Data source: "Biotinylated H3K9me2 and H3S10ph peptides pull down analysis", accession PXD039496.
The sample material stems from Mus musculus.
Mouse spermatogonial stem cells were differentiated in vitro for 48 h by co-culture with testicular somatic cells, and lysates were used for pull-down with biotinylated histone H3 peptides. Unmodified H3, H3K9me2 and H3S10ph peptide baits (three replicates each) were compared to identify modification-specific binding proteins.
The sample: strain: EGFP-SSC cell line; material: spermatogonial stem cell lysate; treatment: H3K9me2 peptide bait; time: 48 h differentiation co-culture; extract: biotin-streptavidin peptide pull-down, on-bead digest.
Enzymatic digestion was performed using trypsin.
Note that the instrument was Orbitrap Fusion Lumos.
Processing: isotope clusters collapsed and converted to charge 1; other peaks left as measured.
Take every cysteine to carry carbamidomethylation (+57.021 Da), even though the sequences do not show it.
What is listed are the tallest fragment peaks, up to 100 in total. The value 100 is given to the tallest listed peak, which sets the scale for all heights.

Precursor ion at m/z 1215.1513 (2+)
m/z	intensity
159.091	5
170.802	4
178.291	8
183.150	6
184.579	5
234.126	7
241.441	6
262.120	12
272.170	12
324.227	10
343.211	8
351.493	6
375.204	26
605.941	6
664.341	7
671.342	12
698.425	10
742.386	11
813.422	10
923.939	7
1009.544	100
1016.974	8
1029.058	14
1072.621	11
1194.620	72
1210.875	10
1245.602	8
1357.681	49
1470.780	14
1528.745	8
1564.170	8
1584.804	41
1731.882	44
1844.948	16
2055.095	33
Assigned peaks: 272.170 y2; 343.211 y3; 671.342 y7; 742.386 y8; 813.422 y9; 1009.544 y11; 1194.620 y13; 1357.681 y14; 1470.780 y15; 1584.804 y16; 1731.882 y17; 1844.948 y18; 2055.095 y20; 262.120 b2; 375.204 b3; 698.425 b6; 1072.621 b9; 234.126 a2; 324.227 int. LPI
Rank 1: NFLPILFNLYGQPVAAGEAAAPR
Confidence: very high
Modified residues: none
Chemical formula: C114H173N29O30
Precursor neutral mass: 2428.288 Da